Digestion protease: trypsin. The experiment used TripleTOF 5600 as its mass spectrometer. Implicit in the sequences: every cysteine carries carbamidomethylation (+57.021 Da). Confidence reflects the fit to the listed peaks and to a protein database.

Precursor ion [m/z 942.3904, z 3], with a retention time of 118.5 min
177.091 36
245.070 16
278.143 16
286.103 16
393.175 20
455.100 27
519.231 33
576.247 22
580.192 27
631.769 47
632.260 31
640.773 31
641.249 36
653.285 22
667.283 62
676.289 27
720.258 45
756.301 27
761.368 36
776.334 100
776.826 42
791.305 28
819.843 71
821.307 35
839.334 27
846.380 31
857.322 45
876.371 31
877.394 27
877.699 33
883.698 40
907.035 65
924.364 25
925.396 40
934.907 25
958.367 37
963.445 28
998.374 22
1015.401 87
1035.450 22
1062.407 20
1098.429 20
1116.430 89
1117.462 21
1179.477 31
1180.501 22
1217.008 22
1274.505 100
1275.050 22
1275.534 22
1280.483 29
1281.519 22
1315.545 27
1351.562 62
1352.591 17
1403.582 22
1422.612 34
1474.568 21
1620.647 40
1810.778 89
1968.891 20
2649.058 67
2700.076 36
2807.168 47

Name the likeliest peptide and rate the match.
KGDAM(ox)IEDSSETAAESATGTTDTM(ox)DTSA
Match probability: 99%

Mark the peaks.
b5 (519.231) | b12-H2O++ (631.769) | b12-NH3++ (632.260) | b12++ (640.773) | y6 (641.249) | b13-H2O++ (667.283) | b13++ (676.289) | b15++ (776.334) | b16++ (819.843) | y8 (857.322) | b8 (876.371) | b19-H2O++ (925.396) | y9 (958.367) | y10 (1015.401) | b21++ (1035.450) | y11-H2O (1098.429) | y11 (1116.430) | b11 (1179.477) | b24++ (1217.008) | y13 (1274.505) | b13 (1351.562) | b14 (1422.612) | y15 (1474.568) | b16-H2O (1620.647) | b18 (1810.778) | b26 (2649.058)

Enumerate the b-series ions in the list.
b5, b8, b11, b12, b13, b14, b15, b16, b18, b21, b24 and b26.

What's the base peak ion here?
The peak at m/z 1274.505 is the ion y13, which here means the last 13 residues (SATGTTDTMDTSA), charge 1+.

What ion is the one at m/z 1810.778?
m/z 1810.778 is due to b18, that is, the first 18 residues (KGDAMIEDSSETAAESAT), charge 1+.

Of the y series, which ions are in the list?
y6, y8, y9, y10, y11, y13 and y15.